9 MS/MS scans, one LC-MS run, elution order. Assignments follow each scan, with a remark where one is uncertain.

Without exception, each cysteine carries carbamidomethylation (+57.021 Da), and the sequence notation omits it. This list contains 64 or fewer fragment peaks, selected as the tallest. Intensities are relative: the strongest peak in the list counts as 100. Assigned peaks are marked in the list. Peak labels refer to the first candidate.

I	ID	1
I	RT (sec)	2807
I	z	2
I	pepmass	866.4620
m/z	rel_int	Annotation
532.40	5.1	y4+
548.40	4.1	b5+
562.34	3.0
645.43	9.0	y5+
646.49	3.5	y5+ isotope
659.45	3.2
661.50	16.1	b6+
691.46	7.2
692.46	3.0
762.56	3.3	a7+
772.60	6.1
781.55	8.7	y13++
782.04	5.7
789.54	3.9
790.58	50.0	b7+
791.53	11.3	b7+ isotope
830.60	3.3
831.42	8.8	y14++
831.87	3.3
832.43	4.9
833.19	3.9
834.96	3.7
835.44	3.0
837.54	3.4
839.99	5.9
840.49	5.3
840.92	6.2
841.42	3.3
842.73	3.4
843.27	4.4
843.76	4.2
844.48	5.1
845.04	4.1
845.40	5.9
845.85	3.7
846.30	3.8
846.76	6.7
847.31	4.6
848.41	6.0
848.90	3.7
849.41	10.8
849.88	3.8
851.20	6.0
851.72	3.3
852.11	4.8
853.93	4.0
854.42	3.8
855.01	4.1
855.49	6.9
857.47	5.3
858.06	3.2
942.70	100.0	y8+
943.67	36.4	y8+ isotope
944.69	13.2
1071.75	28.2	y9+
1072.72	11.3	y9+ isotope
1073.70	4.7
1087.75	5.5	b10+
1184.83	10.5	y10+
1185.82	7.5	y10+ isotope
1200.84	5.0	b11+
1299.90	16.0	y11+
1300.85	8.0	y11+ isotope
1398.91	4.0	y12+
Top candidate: AVYVDLEPTVID(me)EVR
Estimated probability: 50%
Next best: AVYVDLEPTVIDE(me)VR - 40%
The doubt is over which residue is modified.
Observed mass: 1730.909 Da

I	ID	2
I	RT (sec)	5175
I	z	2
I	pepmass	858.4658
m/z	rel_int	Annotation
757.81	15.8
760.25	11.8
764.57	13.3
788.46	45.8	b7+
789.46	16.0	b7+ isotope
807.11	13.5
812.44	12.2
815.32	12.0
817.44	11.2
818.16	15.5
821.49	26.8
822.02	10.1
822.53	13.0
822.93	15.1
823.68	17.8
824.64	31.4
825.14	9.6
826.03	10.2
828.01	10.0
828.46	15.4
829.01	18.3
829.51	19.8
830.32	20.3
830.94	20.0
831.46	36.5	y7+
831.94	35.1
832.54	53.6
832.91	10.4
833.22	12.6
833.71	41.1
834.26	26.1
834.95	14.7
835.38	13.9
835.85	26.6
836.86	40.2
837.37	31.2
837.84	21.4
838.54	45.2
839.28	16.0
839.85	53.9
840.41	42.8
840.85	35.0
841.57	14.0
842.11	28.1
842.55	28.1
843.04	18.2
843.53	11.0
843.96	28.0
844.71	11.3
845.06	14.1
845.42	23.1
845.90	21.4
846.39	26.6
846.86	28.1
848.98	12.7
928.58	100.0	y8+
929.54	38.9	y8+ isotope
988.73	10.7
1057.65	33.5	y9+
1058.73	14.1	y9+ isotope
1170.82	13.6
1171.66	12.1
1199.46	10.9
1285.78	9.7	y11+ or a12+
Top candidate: AVFLDLEPTVIDEVR
Estimated probability: 20%
Next best: AIFVDLEPTVIDEVR - 10%; AVFLDLEPTVVDEIR - 10%
Another sequence also explains some of the peaks.
Observed mass: 1714.917 Da

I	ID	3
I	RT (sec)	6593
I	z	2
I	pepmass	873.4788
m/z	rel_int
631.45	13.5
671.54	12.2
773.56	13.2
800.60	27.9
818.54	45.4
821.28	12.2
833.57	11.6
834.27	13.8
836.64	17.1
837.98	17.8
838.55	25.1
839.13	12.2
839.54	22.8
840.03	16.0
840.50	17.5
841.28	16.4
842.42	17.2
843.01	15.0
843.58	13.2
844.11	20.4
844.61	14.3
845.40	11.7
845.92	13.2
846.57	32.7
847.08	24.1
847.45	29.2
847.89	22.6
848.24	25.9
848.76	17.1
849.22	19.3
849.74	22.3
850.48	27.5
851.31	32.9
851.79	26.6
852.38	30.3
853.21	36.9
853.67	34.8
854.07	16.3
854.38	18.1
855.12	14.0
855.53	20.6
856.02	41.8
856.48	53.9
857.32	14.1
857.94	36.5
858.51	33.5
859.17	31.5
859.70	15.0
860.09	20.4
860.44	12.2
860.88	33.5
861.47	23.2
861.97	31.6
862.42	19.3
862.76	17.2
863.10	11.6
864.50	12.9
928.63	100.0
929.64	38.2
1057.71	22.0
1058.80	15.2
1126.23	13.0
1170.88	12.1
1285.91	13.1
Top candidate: unassigned
Observed mass: 1744.943 Da

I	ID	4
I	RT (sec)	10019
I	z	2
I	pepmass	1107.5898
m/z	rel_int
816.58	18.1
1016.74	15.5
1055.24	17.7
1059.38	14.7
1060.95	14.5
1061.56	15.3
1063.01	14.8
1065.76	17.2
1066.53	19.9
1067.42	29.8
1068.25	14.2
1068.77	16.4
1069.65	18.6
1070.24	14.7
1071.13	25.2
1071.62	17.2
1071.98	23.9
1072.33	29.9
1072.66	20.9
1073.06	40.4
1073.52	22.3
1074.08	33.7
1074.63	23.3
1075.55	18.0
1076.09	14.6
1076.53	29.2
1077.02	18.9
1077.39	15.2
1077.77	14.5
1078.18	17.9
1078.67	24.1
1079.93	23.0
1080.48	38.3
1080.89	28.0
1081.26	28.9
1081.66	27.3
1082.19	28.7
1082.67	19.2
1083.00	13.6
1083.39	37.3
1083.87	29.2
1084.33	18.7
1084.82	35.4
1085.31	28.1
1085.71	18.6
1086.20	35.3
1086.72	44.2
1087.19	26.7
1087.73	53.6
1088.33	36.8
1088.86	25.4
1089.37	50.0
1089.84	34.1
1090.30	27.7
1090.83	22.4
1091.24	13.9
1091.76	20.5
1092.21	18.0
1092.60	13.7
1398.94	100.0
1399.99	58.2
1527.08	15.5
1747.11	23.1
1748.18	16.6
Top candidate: unknown
Observed mass: 2213.165 Da

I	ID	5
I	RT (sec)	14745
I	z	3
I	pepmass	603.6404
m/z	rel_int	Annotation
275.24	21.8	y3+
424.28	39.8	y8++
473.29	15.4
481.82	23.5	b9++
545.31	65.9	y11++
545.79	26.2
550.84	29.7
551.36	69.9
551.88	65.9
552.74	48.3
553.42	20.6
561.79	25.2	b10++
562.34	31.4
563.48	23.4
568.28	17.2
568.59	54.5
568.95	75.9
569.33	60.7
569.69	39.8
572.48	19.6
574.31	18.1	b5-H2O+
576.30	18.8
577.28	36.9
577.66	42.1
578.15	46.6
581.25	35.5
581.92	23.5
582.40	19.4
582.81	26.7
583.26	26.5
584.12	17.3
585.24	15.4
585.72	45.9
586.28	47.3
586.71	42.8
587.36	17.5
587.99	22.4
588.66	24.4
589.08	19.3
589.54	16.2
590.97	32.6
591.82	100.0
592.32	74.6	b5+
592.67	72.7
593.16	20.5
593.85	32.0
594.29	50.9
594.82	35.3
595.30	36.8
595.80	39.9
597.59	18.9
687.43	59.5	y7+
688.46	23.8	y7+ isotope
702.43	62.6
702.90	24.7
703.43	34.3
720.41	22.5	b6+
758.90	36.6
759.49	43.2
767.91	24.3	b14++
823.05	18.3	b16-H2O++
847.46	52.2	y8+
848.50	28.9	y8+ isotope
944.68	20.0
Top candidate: EIVHIQGGQCGNQIGAK
Estimated probability: 70%
Observed mass: 1807.899 Da

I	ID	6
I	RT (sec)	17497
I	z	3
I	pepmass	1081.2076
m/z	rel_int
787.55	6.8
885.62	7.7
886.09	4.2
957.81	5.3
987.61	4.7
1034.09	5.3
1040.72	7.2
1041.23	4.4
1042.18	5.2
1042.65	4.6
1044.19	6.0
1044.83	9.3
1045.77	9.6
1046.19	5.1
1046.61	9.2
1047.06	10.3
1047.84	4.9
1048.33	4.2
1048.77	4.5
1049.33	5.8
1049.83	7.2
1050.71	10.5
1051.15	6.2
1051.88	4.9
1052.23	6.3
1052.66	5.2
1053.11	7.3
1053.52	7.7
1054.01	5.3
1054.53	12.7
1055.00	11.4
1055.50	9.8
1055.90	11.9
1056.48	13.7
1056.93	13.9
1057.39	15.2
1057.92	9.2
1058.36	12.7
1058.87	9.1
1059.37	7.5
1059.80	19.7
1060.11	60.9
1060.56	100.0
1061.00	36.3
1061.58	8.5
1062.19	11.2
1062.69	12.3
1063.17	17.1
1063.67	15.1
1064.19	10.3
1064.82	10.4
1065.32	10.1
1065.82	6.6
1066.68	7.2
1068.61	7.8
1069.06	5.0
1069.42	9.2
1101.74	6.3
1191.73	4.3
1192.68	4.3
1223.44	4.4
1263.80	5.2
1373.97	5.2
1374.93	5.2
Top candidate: unidentified
Observed mass: 3240.601 Da

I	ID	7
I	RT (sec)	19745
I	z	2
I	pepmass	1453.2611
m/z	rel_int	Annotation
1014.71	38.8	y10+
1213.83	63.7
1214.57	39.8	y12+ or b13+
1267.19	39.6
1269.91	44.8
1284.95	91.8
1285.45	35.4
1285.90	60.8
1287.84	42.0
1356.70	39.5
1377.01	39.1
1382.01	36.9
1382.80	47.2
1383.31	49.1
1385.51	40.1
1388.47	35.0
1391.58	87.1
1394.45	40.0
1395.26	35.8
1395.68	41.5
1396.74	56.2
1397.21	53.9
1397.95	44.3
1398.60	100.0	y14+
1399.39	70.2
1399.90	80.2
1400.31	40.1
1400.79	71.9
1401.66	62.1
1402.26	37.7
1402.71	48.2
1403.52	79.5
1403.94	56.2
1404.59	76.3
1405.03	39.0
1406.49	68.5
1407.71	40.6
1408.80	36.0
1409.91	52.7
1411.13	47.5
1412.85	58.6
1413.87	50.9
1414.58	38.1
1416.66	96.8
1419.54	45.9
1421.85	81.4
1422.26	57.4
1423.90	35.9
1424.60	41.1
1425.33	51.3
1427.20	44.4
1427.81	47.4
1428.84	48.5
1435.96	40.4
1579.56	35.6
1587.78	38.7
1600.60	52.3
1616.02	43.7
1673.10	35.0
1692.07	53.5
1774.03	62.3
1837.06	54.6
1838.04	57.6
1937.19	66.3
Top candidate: IGAGAPVYMAAVLEYLAAEVLELAGN(deam)AAR with an M+1 precursor
Estimated probability: 35%
Observed mass: 2904.508 Da (M+1 peak)

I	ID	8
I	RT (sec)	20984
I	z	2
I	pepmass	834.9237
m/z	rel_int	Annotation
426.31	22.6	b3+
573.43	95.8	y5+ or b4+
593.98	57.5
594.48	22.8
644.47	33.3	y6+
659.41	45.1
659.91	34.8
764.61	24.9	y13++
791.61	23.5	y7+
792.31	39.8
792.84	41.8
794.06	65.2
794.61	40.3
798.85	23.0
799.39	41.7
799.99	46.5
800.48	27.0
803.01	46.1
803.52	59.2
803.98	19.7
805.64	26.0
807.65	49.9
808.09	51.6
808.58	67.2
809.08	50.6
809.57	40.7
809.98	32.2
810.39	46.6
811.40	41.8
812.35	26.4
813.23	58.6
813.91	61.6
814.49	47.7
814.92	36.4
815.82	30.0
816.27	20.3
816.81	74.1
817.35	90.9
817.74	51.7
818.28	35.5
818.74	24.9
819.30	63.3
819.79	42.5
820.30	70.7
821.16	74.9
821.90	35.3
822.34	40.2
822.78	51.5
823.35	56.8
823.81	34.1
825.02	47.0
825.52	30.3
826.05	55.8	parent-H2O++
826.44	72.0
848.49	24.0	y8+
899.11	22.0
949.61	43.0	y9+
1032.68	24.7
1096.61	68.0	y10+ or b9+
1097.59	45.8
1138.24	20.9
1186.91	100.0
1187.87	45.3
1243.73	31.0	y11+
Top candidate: (me2)-LHFFM(ox)TGFAPLTSR
Estimated probability: 90%
Observed mass: 1667.833 Da
Order taken from the database: H2-F3, F4-M5, A9-R14

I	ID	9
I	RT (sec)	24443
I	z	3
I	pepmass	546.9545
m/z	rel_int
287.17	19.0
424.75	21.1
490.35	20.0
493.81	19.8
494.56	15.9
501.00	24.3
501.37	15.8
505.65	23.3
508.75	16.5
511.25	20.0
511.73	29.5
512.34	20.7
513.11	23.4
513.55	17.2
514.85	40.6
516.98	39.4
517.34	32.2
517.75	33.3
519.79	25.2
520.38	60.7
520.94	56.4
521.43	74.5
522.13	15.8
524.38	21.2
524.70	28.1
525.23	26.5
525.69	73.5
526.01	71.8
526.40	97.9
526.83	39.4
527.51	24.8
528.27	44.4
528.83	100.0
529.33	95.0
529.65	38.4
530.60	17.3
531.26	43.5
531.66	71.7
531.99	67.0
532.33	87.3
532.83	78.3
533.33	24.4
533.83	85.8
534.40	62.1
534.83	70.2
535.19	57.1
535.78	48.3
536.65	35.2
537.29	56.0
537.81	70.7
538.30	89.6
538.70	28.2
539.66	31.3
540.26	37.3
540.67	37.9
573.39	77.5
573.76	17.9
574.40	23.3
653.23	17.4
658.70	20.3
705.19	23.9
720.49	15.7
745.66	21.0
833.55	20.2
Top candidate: unidentified
Observed mass: 1637.842 Da

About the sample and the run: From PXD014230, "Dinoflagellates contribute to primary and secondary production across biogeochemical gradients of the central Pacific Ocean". Metaproteomic study of protist (especially dinoflagellate) metabolism along a meridional transect of the central Pacific Ocean spanning oligotrophic to equatorial upwelling waters. Particulate biomass was collected by large-volume in situ pumps at several stations and depths from 20 to 1,900 m. Enzyme used for proteolysis: trypsin. Spectrometer: Orbitrap Fusion. Low-resolution MS/MS; allow 0.5 m/z on fragment masses.